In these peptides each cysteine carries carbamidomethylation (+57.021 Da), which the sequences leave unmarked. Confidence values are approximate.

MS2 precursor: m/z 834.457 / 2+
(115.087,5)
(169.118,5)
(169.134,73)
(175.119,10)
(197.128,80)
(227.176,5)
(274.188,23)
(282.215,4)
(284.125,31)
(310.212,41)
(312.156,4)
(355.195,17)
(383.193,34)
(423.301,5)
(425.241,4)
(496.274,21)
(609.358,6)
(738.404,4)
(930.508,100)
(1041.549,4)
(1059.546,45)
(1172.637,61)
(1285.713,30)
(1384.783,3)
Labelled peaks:
  169.134 internal-PV-CO
  175.119 y1
  197.128 internal-PV
  227.176 internal-IL
  274.188 y2
  284.125 b3
  310.212 internal-PVI
  312.156 internal-DPV
  355.195 a4
  383.193 b4
  425.241 internal-DPVI
  496.274 b5
  609.358 b6
  738.404 b7
  930.508 y8
  1041.549 y9-H2O
  1059.546 y9
  1172.637 y10
  1285.713 y11
  1384.783 y12
Match: ADPVILEPLMSVEVR 99%
Chemical formula: C74H126N18O23S | Theoretical neutral mass: 1666.8964 Da

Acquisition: The sample was prepared from Microbacterium sp. LEw-1055. Protease used: trypsin. The mass spectrometer was Q Exactive HF.